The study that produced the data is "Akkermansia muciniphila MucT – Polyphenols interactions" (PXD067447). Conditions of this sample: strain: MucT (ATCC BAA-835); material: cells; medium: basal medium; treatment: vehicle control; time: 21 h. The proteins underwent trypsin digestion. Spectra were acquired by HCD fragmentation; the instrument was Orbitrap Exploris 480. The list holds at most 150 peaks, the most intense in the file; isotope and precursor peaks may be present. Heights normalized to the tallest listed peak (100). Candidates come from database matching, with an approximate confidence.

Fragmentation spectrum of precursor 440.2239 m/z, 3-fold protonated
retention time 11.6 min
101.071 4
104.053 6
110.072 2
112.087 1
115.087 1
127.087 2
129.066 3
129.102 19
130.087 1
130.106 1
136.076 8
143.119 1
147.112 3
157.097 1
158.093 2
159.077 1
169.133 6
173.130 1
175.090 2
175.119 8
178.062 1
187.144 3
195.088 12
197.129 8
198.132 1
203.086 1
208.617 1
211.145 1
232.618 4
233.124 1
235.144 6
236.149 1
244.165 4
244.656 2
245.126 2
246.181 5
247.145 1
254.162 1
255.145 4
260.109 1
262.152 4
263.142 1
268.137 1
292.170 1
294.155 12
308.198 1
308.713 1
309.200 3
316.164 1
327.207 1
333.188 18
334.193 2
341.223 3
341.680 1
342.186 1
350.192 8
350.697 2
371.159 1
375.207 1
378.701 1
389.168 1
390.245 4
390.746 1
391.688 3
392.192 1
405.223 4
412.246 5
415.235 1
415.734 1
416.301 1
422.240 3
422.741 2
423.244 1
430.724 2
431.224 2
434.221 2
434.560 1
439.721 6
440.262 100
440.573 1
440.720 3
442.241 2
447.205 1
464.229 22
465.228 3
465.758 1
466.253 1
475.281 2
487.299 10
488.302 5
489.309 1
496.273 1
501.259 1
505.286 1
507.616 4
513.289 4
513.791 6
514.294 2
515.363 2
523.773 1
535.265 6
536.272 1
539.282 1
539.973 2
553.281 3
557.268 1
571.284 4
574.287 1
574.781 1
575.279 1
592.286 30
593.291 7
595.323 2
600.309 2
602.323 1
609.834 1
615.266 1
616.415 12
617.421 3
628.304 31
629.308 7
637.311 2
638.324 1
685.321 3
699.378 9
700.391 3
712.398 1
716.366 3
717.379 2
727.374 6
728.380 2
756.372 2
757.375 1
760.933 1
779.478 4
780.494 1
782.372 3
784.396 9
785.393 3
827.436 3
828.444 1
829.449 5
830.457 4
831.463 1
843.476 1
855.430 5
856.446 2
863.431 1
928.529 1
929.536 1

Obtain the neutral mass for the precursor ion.
First m/z − 1.00728, then × 3: 1317.650 Da.

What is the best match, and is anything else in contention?
AVRDEGVGAMASR
Confidence in the match: very high, 99%

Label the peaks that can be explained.
| m/z | ion |
|---|---|
| 101.071 | GA-CO internal |
| 104.053 | Imm-M |
| 112.087 | Imm-R-NH3 |
| 129.066 | GA internal |
| 129.102 | GV-CO internal |
| 130.106 | GV-CO internal isotope |
| 143.119 | a(2) |
| 157.097 | GV internal |
| 158.093 | y(1)-NH3 |
| 159.077 | AS internal |
| 175.090 | AM-CO internal |
| 175.119 | y(1) |
| 203.086 | AM internal |
| 232.618 | y(4)^2+ |
| 245.126 | y(2)-NH3 |
| 262.152 | y(2) |
| 268.137 | y(5)^2+ |
| 309.200 | b(3)-H2O |
| 316.164 | y(3)-NH3 |
| 333.188 | y(3) |
| 334.193 | y(3) isotope |
| 434.221 | precursor-H2O^3+ |
| 442.241 | b(4) |
| 447.205 | y(4)-NH3 |
| 464.229 | y(4) |
| 465.228 | y(4) isotope |
| 535.265 | y(5) |
| 536.272 | y(5) isotope |
| 571.284 | b(5) |
| 574.781 | y(11)^2+ |
| 575.279 | y(11)^2+ isotope |
| 592.286 | y(6) |
| 593.291 | y(6) isotope |
| 600.309 | a(6) |
| 628.304 | b(6) |
| 629.308 | b(6) isotope |
| 699.378 | a(7) |
| 727.374 | b(7) |
| 728.380 | b(7) isotope |
| 784.396 | b(8) |
| 785.393 | b(8) isotope |
| 827.436 | a(9) |
| 828.444 | a(9) isotope |
| 855.430 | b(9) |
Looks chimeric with: KYPVLNDPSKR/3 at m/z 439.58, with y(3) 390.245, y(4) 487.299, y(5) 602.323, y(6) 716.366, y(7) 829.449